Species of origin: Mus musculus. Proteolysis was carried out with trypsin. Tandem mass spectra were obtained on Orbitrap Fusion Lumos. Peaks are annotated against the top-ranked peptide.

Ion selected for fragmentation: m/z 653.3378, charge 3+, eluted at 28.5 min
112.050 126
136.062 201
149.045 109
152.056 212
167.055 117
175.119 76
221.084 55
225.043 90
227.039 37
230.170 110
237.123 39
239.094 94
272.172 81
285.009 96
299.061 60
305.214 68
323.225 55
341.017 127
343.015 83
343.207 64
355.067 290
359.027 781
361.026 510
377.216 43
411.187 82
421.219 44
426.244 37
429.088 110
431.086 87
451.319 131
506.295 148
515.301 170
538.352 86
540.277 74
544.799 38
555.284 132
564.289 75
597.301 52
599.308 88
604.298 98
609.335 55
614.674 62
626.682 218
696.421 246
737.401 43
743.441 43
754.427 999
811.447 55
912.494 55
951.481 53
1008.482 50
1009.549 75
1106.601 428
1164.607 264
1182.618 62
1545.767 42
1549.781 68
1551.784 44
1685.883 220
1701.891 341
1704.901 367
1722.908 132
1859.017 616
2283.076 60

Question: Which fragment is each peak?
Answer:
m/z 451.319: y1
m/z 538.352: y2
m/z 696.421: y4
m/z 811.447: y5
m/z 912.494: y6
m/z 1009.549: y7
m/z 1106.601: y8
m/z 343.207: b3++
m/z 544.799: y8-H2O++
m/z 754.427: b4-H3PO4
m/z 426.244: b5-H3PO4++
m/z 1164.607: b8-H3PO4
m/z 411.187: internal-PPTD
m/z 305.214: whole tag

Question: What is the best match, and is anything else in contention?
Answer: [+304.2071]-RSHS[+79.9663]PPTDGTSK[+304.2071]
Reliability: almost certain, 98%
Other contenders: none close

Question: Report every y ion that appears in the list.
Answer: y1, y2, y4, y5, y6, y7 and y8.